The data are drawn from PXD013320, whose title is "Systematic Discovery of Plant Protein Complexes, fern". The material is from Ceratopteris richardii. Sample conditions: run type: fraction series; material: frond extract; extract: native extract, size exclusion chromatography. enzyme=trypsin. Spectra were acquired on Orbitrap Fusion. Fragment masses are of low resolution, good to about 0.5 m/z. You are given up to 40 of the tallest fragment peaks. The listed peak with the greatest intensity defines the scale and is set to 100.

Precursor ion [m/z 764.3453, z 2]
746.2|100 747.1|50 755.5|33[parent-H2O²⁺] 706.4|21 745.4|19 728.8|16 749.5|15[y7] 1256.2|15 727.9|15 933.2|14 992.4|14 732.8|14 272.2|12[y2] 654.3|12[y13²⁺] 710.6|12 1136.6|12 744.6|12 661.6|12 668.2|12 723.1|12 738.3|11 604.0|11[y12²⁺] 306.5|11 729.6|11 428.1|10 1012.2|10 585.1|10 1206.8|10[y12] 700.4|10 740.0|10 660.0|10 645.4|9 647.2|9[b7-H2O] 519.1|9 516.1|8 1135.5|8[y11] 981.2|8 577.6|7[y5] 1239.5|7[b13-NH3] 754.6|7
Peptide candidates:
1. GYTAGSQNGDFSAPR [high, 90%]
Modifications: none | Elemental formula: C64H94N20O24 | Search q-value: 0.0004 | Species: Ceratopteris richardii | Precursor neutral mass: 1526.676 Da | Order taken from the database: G1-Y2, G5-N8, G9-D10, F11-A13, P14-R15